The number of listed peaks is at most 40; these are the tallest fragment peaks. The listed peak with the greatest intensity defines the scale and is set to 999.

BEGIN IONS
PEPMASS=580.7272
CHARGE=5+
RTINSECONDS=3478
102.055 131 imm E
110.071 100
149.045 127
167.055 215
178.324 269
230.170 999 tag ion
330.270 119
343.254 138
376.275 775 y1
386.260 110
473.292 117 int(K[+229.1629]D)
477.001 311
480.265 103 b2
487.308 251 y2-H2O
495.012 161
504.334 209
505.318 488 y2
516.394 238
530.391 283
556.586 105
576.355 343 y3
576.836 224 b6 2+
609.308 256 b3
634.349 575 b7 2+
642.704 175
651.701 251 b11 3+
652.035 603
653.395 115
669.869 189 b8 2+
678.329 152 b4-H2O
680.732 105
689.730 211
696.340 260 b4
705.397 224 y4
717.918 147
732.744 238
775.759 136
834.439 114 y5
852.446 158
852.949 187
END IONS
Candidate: [+229.1629]-YSESVK[+229.1629]DAQEK[+229.1629]LEQ[+0.9840]AEK[+229.1629]
Assignment confidence: 98%
Modifications: a TMT 6/10/11-plex tag on the N-terminus, a TMT 6/10/11-plex tag on K6, a TMT 6/10/11-plex tag on K11, deamidation on Q14 and a TMT 6/10/11-plex tag on K17
Formula: C116[13C]16H215N25[15N]4O42
Calculated mass: 2898.5998 Da
Mass error: -0.0 ppm
Bonds covered: 12 of 16
Organism: Mus musculus
Observed mass: 2898.600 Da

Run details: The sample comes from Mus musculus. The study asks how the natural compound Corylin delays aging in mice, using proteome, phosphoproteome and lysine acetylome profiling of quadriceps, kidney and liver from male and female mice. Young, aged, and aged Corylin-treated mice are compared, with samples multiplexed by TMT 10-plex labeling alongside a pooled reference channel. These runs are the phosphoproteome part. Conditions of this sample: strain: C57BL/6J; material: quadriceps muscle; extract: TiO2 phosphopeptide enrichment (acetyl-lysine flow-through); sex: female; mixed groups: young, aged, aged + Corylin, pooled reference. The digestion used trypsin. Instrument for these spectra: Orbitrap Fusion Lumos.